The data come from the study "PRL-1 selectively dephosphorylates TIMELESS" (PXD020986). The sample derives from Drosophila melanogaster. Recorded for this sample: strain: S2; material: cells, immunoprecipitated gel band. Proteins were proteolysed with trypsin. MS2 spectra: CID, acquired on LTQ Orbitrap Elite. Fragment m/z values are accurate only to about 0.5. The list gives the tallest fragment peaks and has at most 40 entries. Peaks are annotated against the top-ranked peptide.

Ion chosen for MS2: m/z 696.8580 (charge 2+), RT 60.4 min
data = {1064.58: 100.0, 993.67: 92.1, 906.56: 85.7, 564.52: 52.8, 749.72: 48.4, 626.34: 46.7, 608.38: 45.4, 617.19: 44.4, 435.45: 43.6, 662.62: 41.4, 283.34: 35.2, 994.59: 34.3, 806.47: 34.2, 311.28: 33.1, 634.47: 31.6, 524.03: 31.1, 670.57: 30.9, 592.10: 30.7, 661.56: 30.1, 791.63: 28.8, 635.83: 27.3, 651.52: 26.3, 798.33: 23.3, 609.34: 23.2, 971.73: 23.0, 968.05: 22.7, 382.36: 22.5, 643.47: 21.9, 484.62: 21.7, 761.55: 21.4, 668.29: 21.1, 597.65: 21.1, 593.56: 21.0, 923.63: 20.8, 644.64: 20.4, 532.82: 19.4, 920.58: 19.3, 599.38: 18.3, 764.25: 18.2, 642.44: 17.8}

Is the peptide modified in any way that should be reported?
No reportable modification.

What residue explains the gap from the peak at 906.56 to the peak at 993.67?
The spacing of 87.11 matches serine (S), whose residue mass is 87.03.

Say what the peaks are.
y3 at 435.45; y4 at 564.52; y6 at 791.63; y7 at 906.56; y8 at 993.67; y9 at 1064.58; y9^2 at 532.82; y12^2 at 661.56; b4-18 at 311.28; b5-18 at 382.36; y8 M+1 at 994.59

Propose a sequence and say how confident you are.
{"AASVASDLNEFLR": "99%"}

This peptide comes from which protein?
Uncharacterized protein, isoform H (Dmel\CG7518, Q9VG05), residues 2381 to 2393.

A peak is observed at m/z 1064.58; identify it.
You are looking at y9 at m/z 1064.58, which corresponds to the last 9 residues (ASDLNEFLR), charge 1+.

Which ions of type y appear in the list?
y3, y4, y6, y7, y8, y9 and y12.